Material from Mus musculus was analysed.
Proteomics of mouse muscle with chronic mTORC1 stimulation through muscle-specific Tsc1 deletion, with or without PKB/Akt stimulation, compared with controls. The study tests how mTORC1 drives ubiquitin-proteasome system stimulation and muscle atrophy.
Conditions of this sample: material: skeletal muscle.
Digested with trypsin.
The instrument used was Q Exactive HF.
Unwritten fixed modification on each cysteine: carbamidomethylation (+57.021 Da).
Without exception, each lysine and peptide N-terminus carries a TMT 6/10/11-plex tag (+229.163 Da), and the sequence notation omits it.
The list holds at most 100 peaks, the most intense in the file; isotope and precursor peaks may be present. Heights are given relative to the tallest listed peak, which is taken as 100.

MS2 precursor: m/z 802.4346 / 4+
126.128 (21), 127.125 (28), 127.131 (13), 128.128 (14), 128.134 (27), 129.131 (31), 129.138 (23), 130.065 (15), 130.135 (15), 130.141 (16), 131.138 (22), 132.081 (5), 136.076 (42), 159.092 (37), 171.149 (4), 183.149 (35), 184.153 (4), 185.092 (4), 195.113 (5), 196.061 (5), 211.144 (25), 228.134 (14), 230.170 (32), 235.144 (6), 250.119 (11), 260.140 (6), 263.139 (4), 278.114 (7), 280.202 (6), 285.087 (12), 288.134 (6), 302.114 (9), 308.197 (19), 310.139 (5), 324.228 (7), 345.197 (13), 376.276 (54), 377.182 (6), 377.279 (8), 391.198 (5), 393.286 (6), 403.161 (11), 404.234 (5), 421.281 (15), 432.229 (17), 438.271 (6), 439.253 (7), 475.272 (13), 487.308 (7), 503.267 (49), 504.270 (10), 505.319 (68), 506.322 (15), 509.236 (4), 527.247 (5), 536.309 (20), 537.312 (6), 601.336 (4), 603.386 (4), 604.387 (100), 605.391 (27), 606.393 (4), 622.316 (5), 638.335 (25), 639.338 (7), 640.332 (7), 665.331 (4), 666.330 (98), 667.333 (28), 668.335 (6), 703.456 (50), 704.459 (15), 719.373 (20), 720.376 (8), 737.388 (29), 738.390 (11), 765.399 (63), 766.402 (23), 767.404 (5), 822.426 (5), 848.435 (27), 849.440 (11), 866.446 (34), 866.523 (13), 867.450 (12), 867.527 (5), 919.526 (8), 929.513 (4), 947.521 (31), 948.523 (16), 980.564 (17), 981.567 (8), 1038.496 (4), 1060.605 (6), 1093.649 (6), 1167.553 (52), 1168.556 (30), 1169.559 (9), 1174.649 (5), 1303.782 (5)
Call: DSAYVTWDPPIIDGGSPIINYVVEK
Estimated probability: 99%
Could also be: n/a
Mass error: +4.4 ppm; Intensity explained: 87%; Source protein: Titin (Ttn, A2ASS6); Protein's organism: Mus musculus; Observed mass: 3205.709 Da; Order not shown by the fragments: W7-D8, P9-S16, P17-I18
Peak labels:
126.128 tag reporter
127.125 tag reporter
127.131 tag reporter
128.128 tag reporter
128.134 tag reporter
129.131 tag reporter
129.138 tag reporter
130.135 tag reporter
130.141 tag reporter
131.138 tag reporter
136.076 Y immonium
159.092 W immonium
183.149 int PI-CO
184.153 int PI-CO iso1
185.092 int SP
195.113 int PP
211.144 int PI
228.134 int IN
230.170 intact tag
235.144 int YV-CO
250.119 int NY-CO
260.140 int TW-CO
263.139 int YV
278.114 int NY
288.134 int TW
302.114 int WD
308.197 int PPI
310.139 int DPP
324.228 int PII
345.197 b1
376.276 y1
377.182 int NYV
377.279 y1 iso1
391.198 int INY
403.161 int TWD
404.234 a2
421.281 int PPII
432.229 b2
438.271 int PIIN
439.253 int PIID
475.272 a3
487.308 y2-H2O
503.267 b3
504.270 b3 iso1
505.319 y2
506.322 y2 iso1
536.309 int PPIID
537.312 int PPIID iso1
601.336 int PIINY
604.387 y3
605.391 y3 iso1
606.393 y3 iso2
638.335 a4
639.338 a4 iso1
666.330 b4
667.333 b4 iso1
668.335 b4 iso2
703.456 y4
704.459 y4 iso1
765.399 b5
766.402 b5 iso1
767.404 b5 iso2
848.435 b6-H2O
849.440 b6-H2O iso1
866.446 b6
866.523 y5
867.450 b6 iso1
867.527 y5 iso1
980.564 y6
981.567 y6 iso1
1093.649 y7
1167.553 b8
1168.556 b8 iso1
1169.559 b8 iso2
1303.782 y9